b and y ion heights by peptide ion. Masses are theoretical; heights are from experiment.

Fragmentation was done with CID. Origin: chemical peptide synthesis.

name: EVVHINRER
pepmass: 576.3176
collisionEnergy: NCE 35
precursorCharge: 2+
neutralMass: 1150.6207
m_z: [175.119,229.118,233.126,304.162,328.187,344.198,412.728,424.741,460.263,462.262,465.246,489.262,511.796,578.330,687.390,692.373,824.449,848.474,923.517,977.516,1022.585]
intensity: [287,99,10,89,14,11,340,15,58,382,150,66,1000,20,109,37,82,104,13,577,3]
annotation: ["y1","b2","b4(2+)","y2","b3","y5(2+)","y6(2+)","b7(2+)","y3","y7(2+)","b4","b8(2+)","y8(2+)","b5","y5","b6","y6","b7","y7","b8","y8"]

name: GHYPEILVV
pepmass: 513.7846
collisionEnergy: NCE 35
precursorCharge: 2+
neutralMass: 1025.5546
m_z: [195.088,217.155,228.106,330.239,349.169,358.151,405.711,443.323,455.204,455.245,485.274,572.365,584.246,669.418,697.330,810.414,832.482,909.483,969.540]
intensity: [1,41,1,7,1,5,92,4,1000,1000,6,1,5,2,22,130,2,45,1]
annotation: ["b2","y2","b4(2+)","y3","b6(2+)","b3","b7(2+)","y4","b4","b8(2+)","y8(2+)","y5","b5","y6","b6","b7","y7","b8","y8"]

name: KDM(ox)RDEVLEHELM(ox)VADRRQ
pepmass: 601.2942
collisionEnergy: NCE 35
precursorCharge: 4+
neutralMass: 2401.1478
m_z: [183.093,215.786,221.436,230.143,244.129,274.136,287.656,297.473,303.178,323.175,331.650,335.167,335.515,372.709,378.182,391.165,396.171,423.868,424.216,445.705,446.227,459.279,466.882,467.230,502.247,502.769,504.577,537.947,547.266,553.589,567.290,574.306,586.611,610.290,619.304,635.820,645.343,648.633,662.293,671.337,699.820,700.341,700.666,752.700,756.362,756.883,758.692,791.335,806.417,829.879,870.939,879.413,890.404,891.447,914.932,928.452,972.445,1003.488,1004.531,1006.503,1050.496,1132.530,1133.573,1270.632,1399.675]
intensity: [6,6,53,626,137,2,11,7,28,78,98,3,3,31,11,23,109,262,262,168,168,125,103,103,392,392,73,416,108,441,404,232,388,12,23,487,59,30,74,70,802,802,489,119,45,360,1000,81,180,163,239,16,82,38,19,19,392,28,22,5,7,50,49,2,2]
annotation: ["b4(3+)","y5(3+)","b5(3+)","y3(2+)","b2","b4(2+)","y4(2+)","b7(3+)","y2","y5(2+)","b5(2+)","b8(3+)","y8(3+)","y6(2+)","b9(3+)","b3","b6(2+)","b10(3+)","y10(3+)","b7(2+)","y7(2+)","y3","b11(3+)","y11(3+)","b8(2+)","y8(2+)","b12(3+)","y13(3+)","b4","b13(3+)","y9(2+)","y4","b14(3+)","b15(3+)","y15(3+)","y10(2+)","y5","b16(3+)","b5","y16(3+)","b11(2+)","y11(2+)","b17(3+)","b18(3+)","b12(2+)","y12(2+)","y18(3+)","b6","y13(2+)","b13(2+)","y14(2+)","b14(2+)","b7","y7","b15(2+)","y15(2+)","b16(2+)","b8","y8","y16(2+)","b17(2+)","b9","y9","y10","y11"]

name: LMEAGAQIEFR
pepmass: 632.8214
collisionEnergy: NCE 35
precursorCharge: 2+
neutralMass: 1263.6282
m_z: [175.119,245.132,322.187,346.690,374.174,382.208,410.719,445.212,446.238,451.230,502.233,510.759,564.314,573.270,576.279,692.373,701.329,763.410,814.413,820.431,891.468,943.455,1020.511,1090.524,1151.551]
intensity: [1,282,361,14,203,4,22,260,66,519,174,291,442,192,218,487,174,327,219,1000,724,221,927,86,20]
annotation: ["y1","b2","y2","y5(2+)","b3","y6(2+)","y7(2+)","b4","y8(2+)","y3","b5","y9(2+)","y4","b6","y10(2+)","y5","b7","y6","b8","y7","y8","b9","y9","b10","y10"]

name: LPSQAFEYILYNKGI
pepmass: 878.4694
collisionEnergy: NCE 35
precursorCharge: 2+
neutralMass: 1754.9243
m_z: [298.176,317.218,426.235,431.261,497.272,594.325,644.340,707.409,773.383,773.401,784.411,812.922,820.493,821.927,936.446,983.556,1049.530,1112.599,1162.614,1259.667,1325.678,1330.704,1439.721,1458.763,1545.795]
intensity: [26,88,35,203,101,482,71,749,252,252,119,483,226,855,444,312,1000,214,806,398,297,247,175,50,153]
annotation: ["b3","y3","b4","y4","b5","y5","b6","y6","b7","y13(2+)","b13(2+)","b14(2+)","y7","y14(2+)","b8","y8","b9","y9","b10","y10","b11","y11","b12","y12","y13"]